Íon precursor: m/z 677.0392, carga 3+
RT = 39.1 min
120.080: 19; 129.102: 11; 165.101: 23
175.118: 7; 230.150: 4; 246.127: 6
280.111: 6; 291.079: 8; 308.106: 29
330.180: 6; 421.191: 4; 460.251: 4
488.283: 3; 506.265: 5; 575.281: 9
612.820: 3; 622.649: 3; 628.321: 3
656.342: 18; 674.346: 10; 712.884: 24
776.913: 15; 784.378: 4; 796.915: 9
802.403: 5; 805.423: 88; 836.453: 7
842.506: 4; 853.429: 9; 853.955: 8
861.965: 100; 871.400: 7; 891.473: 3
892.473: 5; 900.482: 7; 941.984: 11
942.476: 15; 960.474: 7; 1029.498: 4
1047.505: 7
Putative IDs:
* TKQTENASQAKQLAELLR | 60%
Fragment assignments: 175.118 (y1), 842.506 (y7), 836.453 (y15^2), 900.482 (y16^2), 230.150 (b2), 891.473 (y16-H2O^2)
Looks chimeric with: NLHQSGFSLSGTQVDEGVR (3+), giving 460.251 (y4), 674.346 (y6), 802.403 (y7), 871.400 (b8), 960.474 (y9), 1047.505 (y10)

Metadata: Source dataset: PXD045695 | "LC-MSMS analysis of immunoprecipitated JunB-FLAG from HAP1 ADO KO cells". Organism of origin: Homo sapiens. Experimental condition: strain: HAP1; material: cells; genotype: ADO knockout, transfected with JUNB-FLAG plasmid; health: chronic myelogenous leukemia derived cell line; treatment: non-targeting control siRNA; dose: 25 nM siRNA; medium: IMDM; extract: JUNB-FLAG immunoprecipitation (Flag-Trap), Arg-C digest. Instrument used: Orbitrap Eclipse. Fragmentation used: HCD.